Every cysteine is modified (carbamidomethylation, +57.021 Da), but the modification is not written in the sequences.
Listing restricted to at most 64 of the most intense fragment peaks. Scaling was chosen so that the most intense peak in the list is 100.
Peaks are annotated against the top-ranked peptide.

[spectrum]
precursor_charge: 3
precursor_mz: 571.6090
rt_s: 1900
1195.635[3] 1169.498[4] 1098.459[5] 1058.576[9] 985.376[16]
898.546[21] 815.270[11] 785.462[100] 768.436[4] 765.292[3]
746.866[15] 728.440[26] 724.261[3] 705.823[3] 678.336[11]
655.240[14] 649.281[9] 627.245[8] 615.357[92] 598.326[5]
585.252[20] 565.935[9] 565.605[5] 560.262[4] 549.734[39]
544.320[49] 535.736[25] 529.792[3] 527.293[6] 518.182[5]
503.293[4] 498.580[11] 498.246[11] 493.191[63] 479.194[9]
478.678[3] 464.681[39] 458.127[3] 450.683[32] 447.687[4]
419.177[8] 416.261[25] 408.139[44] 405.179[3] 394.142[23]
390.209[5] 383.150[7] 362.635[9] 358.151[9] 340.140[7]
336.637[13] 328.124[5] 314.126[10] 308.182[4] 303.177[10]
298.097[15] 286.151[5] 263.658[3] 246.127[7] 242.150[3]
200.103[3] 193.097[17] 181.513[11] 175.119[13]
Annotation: 175.119 y1, 303.177 y2, 416.261 y3, 544.320 y4, 615.357 y5, 308.182 y5++, 728.440 y6, 785.462 y7, 898.546 y8, 1058.576 y9, 529.792 y9++, 1195.635 y10, 598.326 y10++, 678.336 y11++, 746.866 y12++, 498.246 y12+++, 358.151 b3, 518.182 b4, 655.240 b5, 328.124 b5++, 815.270 b6, 408.139 b6++, 464.681 b7++, 985.376 b8, 493.191 b8++, 1098.459 b9, 549.734 b9++, 1169.498 b10, 585.252 b10++, 649.281 b11++, 705.823 b12++, 286.151 y2-NH3, 527.293 y4-NH3, 768.436 y7-NH3, 340.140 b3-H2O, 193.097 a2, 627.245 a5, 565.605 parent-H2O+++, 565.935 parent-NH3+++, 200.103 int. AQ, 242.150 int. QL, 298.097 int. HC, 458.127 int. CHC, 498.580 y12+++ isotope
Peptide call: GYHCHCLGLAQLQR
Confidence: 99%
Mods: only the fixed ones | Formula: C72H113N25O20S2 | Monoisotopic mass: 1711.8035 Da | Precursor mass error: +1.0 ppm | Bond coverage: 12 of 13 | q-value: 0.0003 | Protein's organism: Chlamydomonas reinhardtii | Measured neutral mass: 1711.805 Da

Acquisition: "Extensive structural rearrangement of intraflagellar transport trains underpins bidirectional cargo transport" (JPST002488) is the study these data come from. The sample material stems from Chlamydomonas reinhardtii. Conditions of this sample: strain: CC-4422 (dhc1b-3, mt+); genotype: dhc1b-3 temperature-sensitive dynein-2 heavy chain mutant; material: cilia; treatment: 34 °C for 10 hours, in situ DSSO cross-linking; medium: Tris-acetate-phosphate (TAP); extract: DSSO cross-linked peptides, size exclusion chromatography fraction; fraction: SEC B12. Protease: trypsin. The data come from Orbitrap Eclipse.